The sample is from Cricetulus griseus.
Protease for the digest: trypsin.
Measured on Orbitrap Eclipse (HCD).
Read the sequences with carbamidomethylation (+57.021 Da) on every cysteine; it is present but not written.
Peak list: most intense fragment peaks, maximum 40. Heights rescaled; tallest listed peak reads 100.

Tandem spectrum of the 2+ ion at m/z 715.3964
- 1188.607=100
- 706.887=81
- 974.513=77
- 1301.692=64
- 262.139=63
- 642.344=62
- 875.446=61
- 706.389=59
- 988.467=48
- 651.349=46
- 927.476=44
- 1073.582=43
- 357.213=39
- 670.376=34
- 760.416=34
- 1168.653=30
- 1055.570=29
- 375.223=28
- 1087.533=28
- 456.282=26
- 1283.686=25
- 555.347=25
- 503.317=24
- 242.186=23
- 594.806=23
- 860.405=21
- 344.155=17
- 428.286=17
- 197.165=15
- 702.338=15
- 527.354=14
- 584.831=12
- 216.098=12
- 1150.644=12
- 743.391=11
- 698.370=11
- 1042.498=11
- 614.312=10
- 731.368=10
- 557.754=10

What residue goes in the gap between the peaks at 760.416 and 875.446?
The step is 115.030; aspartate (D) has residue mass 115.027 and matches it.

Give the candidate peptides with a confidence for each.
- KLDVVDQEKIDK, 99%

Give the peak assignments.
{"242.186": "b2", "262.139": "y2", "357.213": "b3", "375.223": "y3", "428.286": "a4", "456.282": "b4", "503.317": "y4", "527.354": "a5", "555.347": "b5", "584.831": "b10 2+", "594.806": "y10 2+", "642.344": "b11 2+", "651.349": "y11 2+", "670.376": "b6", "706.389": "prec-H2O 2+", "706.887": "prec-NH3 2+", "743.391": "y6-NH3", "760.416": "y6", "875.446": "y7", "927.476": "b8", "974.513": "y8", "1055.570": "b9", "1073.582": "y9", "1150.644": "b10-H2O", "1168.653": "b10", "1188.607": "y10", "1283.686": "b11", "1301.692": "y11"}
Likely co-fragmented peptide: TNQVQEENEALR (2+), giving b2 216.098, b3 344.155, y6 731.368, y7 860.405, y8 988.467, y9 1087.533